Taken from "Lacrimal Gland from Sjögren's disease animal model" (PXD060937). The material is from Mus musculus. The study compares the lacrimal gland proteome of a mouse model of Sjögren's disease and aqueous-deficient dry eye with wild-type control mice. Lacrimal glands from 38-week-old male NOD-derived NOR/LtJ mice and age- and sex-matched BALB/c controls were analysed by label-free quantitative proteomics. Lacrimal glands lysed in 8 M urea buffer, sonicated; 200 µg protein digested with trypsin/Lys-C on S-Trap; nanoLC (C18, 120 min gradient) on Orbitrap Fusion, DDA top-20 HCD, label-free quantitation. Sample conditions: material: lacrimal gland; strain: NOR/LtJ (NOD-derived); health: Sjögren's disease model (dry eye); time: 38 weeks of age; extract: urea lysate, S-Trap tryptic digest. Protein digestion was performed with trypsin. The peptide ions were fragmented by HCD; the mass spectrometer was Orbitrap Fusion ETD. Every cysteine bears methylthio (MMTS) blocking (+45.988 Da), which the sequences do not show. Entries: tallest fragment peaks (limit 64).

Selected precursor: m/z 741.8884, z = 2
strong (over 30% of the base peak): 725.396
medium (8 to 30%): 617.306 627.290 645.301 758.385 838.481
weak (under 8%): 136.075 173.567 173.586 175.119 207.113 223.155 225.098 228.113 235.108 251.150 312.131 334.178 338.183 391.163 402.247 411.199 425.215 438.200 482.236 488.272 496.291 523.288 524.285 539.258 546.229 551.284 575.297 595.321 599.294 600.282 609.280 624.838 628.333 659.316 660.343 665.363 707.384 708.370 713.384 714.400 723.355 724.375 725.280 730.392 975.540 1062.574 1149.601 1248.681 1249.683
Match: YAVSSHIPPENIR [confident, 99%]
Formula: C66H103N19O20; Precursor error: -0.3 ppm
Peak labels: 136.075 = imm(Y); 175.119 = y1; 207.113 = a2; 223.155 = int HI-CO; 225.098 = int SH; 235.108 = b2; 251.150 = int HI; 312.131 = int SSH; 334.178 = b3; 338.183 = int SHI; 402.247 = y3; 411.199 = int VSSH; 425.215 = int SSHI; 438.200 = int PPEN; 488.272 = y8(2+); 551.284 = int PPENI; 575.297 = y10(2+); 617.306 = a6; 624.838 = y11(2+); 627.290 = b6-H2O; 628.333 = y5; 645.301 = b6; 707.384 = y6-H2O; 708.370 = y6-NH3; 725.396 = y6; 730.392 = a7; 758.385 = b7; 838.481 = y7; 975.540 = y8; 1062.574 = y9; 1149.601 = y10; 1248.681 = y11; 1249.683 = y11 13C